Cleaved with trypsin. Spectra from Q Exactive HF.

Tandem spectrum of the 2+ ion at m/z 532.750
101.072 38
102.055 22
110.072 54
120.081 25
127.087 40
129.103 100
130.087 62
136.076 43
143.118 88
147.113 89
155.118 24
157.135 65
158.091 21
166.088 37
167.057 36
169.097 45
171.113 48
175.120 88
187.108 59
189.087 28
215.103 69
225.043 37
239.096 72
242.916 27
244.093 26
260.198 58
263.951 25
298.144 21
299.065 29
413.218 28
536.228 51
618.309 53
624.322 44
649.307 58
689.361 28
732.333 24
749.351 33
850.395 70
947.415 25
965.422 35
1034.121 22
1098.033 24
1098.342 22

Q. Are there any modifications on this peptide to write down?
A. The answer is no.

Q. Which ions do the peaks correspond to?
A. 147.113 y1 | 260.198 y2 | 618.309 y5 | 749.351 y6 | 850.395 y7 | 965.422 y8 | 215.103 b2 | 129.103 y1-H2O | 130.087 y1-NH3 | 732.333 y6-NH3 | 947.415 y8-H2O | 298.144 b3-H2O | 187.108 a2 | 101.072 immonium Q

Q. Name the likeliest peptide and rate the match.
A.
- VDTMDQDIK: 0.99

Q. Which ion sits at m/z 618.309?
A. m/z 618.309 = y5; the last 5 residues (DQDIK), charge 1+.

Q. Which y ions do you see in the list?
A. y1, y2, y5, y6, y7 and y8.

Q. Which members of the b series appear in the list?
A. b2.

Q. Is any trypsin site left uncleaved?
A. None present.